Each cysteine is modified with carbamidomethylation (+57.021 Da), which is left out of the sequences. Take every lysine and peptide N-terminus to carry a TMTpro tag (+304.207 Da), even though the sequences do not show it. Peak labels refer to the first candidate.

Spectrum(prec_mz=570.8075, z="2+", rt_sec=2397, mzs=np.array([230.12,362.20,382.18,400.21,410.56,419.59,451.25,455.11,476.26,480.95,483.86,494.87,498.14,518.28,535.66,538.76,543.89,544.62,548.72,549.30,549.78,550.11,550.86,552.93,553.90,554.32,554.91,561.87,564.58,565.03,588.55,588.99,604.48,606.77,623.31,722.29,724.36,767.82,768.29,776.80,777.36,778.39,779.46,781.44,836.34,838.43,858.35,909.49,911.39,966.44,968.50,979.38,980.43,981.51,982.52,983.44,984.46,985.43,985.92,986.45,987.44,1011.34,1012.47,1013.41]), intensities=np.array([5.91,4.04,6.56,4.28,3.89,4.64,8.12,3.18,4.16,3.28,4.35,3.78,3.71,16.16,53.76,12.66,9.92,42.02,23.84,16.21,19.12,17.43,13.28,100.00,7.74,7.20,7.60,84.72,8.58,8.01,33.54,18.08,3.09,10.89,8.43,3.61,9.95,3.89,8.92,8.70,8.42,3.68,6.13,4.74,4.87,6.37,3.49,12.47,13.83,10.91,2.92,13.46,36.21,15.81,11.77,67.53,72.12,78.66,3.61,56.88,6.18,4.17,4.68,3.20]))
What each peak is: 518.28 y6, 722.29 y8, 779.46 y9, 362.20 b1, 476.26 b3, 623.31 b4, 724.36 b5, 781.44 b6, 838.43 b7, 909.49 b8, 966.44 b9, 400.21 y5-NH3, 561.87 prec-H2O^2
Interpretation: GGGFTGGAGR
ID confidence: 0.90
Runners-up: none close
Modifications: only the fixed ones
Molecular formula: C42[13C]7H78N14[15N]2O15
Calculated monoisotopic mass: 1139.6008 Da
Precursor mass error: -0.3 ppm
Backbone bonds with an ion: 9 of 9
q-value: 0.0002
Species: Streptomyces formicae
Observed mass: 1139.600 Da
Stretches of unproven order: none

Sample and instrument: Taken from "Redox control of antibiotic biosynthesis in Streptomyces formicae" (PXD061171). Species: Streptomyces formicae. Sample details: material: whole-cell biomass; medium: SFM agar; time: 5 days growth. Protease used: trypsin. The measurements used Orbitrap Eclipse as the mass spectrometer and CID for fragmentation. The fragment scans are low resolution (about ±0.5 m/z).